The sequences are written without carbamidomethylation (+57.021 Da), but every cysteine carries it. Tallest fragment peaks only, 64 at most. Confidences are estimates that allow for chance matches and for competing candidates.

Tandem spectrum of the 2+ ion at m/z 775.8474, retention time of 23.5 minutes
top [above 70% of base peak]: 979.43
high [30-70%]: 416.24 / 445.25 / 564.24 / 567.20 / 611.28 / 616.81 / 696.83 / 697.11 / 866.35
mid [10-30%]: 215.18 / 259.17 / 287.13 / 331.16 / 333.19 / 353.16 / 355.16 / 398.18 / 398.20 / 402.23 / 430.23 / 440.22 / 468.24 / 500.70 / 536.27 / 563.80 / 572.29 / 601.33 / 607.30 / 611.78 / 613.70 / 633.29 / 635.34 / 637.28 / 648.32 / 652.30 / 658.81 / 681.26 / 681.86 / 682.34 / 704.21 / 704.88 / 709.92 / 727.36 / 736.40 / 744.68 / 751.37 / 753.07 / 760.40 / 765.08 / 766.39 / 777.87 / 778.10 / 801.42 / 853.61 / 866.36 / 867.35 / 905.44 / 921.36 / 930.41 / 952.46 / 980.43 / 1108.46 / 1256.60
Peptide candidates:
#1 ASGDLQLSGSAHCTF	90%
Intensity explained: 30%; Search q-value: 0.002; Species: Homo sapiens; Stretches of unproven order: A1-S2, G3-D4, L5-Q6, S8-S10, H12-F15
Assignments: 979.43 = y9, 866.35 = y8, 416.24 = a5, 696.83 = y13^2, 611.28 = y11^2, 564.24 = y4, 635.34 = y5, 980.43 = y9 isotope, 801.42 = a9, 331.16 = b4, 572.29 = b6, 1256.60 = a13

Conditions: Organism: Homo sapiens. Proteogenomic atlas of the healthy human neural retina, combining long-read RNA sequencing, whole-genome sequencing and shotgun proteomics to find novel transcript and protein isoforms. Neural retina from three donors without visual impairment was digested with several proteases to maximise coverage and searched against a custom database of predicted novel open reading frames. Experimental condition: material: neural retina; clinical group: healthy (no visual impairment). Peptides were produced with chymotrypsin as the protease. Instrument of acquisition: timsTOF Pro 2. Fragment tolerance: 0.5 m/z.